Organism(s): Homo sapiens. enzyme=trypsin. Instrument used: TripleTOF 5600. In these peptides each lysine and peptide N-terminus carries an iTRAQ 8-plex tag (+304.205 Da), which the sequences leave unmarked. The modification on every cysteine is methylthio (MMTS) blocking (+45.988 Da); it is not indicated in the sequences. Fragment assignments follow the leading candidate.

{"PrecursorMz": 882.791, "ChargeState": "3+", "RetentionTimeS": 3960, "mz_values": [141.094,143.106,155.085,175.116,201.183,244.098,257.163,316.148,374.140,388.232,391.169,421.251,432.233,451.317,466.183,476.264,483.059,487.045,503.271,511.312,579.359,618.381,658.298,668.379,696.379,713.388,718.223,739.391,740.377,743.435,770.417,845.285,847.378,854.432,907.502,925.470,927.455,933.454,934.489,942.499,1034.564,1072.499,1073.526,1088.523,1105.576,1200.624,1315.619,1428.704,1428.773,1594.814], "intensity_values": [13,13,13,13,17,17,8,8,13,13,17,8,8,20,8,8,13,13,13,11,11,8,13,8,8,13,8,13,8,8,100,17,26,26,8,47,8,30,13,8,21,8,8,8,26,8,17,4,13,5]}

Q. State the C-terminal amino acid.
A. R, that is, arginine.

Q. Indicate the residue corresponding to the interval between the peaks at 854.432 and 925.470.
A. The step is 71.038; alanine (A) has residue mass 71.037 and matches it.

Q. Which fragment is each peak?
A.
  175.116 y1 +R
  388.232 y3 +NV
  713.388 y6 +PLD
  770.417 y7 +G
  1105.576 y10 +ATY
  739.391 b4
  854.432 b5 +D
  925.470 b6 +A
  1315.619 b9 +FQD
  1428.704 b10 +L
  257.163 y2-NH3
  696.379 y6-NH3
  1088.523 y10-NH3
  1200.624 y11-H2O
  1428.773 y13-H2O
  1594.814 b12-H2O
  511.312 a2

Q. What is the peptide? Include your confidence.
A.
  SFEADAFQDLLATYGPLDNVR [90%]

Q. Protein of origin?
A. N-acetylglucosamine-6-phosphate deacetylase (AMDHD2, Q9Y303), residues 162 to 182.

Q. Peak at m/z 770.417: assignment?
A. The m/z 770.417 peak is y7, meaning the last 7 residues (GPLDNVR), charge 1+.

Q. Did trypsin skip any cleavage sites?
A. None were missed.